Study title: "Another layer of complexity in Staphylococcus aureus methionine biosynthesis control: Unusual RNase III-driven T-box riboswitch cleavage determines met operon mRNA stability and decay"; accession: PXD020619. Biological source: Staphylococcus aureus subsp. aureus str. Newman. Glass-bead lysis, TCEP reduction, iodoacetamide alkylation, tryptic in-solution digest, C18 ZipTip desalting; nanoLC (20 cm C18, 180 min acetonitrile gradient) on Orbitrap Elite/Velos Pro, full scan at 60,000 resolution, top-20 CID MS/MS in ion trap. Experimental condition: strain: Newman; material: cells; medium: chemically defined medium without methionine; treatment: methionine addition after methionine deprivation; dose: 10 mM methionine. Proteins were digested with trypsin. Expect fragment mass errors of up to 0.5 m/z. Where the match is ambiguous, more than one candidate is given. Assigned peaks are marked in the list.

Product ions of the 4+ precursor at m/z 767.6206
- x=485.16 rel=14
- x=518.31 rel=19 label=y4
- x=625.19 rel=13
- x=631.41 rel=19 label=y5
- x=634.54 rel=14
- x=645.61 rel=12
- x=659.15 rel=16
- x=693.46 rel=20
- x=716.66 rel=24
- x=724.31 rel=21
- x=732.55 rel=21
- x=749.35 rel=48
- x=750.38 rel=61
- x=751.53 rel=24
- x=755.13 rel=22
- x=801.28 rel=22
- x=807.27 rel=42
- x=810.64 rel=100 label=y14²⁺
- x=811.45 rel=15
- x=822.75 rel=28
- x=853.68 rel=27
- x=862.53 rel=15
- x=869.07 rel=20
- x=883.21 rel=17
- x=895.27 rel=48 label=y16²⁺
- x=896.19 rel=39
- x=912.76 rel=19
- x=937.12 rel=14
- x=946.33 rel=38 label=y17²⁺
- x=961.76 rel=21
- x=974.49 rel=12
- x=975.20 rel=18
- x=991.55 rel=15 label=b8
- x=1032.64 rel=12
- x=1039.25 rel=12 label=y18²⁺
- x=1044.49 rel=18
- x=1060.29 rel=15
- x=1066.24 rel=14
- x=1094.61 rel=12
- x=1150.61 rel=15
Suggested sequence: DAQNNWDFWTGLPEALHQVTILMSDR(+10), probability 0.60 or another sequence or form, probability 0.40